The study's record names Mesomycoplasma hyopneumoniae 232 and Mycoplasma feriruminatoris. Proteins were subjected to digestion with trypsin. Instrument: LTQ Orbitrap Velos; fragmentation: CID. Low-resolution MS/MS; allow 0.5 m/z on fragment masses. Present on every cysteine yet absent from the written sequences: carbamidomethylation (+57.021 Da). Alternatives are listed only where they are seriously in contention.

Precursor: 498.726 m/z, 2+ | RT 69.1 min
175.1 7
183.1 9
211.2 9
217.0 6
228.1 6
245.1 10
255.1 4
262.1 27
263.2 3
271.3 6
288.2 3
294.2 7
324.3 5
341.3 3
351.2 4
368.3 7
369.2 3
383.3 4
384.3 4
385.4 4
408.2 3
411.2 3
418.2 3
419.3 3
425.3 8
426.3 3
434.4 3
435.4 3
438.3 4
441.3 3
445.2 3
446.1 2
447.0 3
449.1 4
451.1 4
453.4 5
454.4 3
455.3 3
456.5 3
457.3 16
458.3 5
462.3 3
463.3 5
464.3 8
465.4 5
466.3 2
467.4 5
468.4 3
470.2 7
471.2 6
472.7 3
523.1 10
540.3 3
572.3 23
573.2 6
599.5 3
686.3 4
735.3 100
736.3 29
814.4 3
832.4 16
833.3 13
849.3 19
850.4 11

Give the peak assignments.
294.2 -> y2+ | 457.3 -> y3+ | 572.3 -> y4+ | 735.3 -> y5+ | 849.3 -> y6+ | 262.1 -> b2+ | 425.3 -> b3+ | 540.3 -> b4+ | 245.1 -> b2-NH3+ | 408.2 -> b3-NH3+ | 686.3 -> b5-NH3+ | 832.4 -> y6-NH3+ or b6-H2O+ | 426.3 -> b3+ iso1 | 458.3 -> y3+ iso1 | 573.2 -> y4+ iso1 | 736.3 -> y5+ iso1

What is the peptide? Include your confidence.
FNYDYFK
ID confidence: 0.99